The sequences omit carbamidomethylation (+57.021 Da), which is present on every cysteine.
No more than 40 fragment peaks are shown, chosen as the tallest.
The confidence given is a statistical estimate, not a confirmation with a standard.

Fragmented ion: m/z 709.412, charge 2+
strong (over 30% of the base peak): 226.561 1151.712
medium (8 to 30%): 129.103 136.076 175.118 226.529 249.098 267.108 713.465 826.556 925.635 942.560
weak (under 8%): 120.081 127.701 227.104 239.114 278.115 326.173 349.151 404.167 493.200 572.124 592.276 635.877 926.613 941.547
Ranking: {"[+42.0106]-SHPEVLGVVVLAR": "high, 90%"}
Modified residues: acetylation on the N-terminus
Calculated monoisotopic mass: 1416.8089 Da
Share of listed intensity explained: 48%
Backbone bonds with an ion: 5 of 12
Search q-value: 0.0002
Source protein: Phosphoglycerate mutase-like protein (FOMPIDRAFT_1133438, S8DQI7)
Position in protein: 2-14
Observed mass: 1416.809 Da
Stretches of unproven order: S1-H2, P3-E4, G7-A12
Peak identities:
y1: 175.118
int(PE): 227.104
a2: 239.114
b2-H2O: 249.098
b2: 267.108
int(PEV): 326.173
b4: 493.200
b5: 592.276
y12-H2O 2+: 635.877
y7: 713.465
y8: 826.556
y9: 925.635
y11: 1151.712

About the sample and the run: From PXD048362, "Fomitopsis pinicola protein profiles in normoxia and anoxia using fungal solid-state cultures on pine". Origin (species): Fomitopsis pinicola. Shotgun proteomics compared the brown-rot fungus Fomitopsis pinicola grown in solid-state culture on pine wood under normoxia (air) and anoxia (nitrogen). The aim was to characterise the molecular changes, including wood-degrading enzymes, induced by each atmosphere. The proteins were cleaved with trypsin. These spectra were measured on Orbitrap Exploris 480.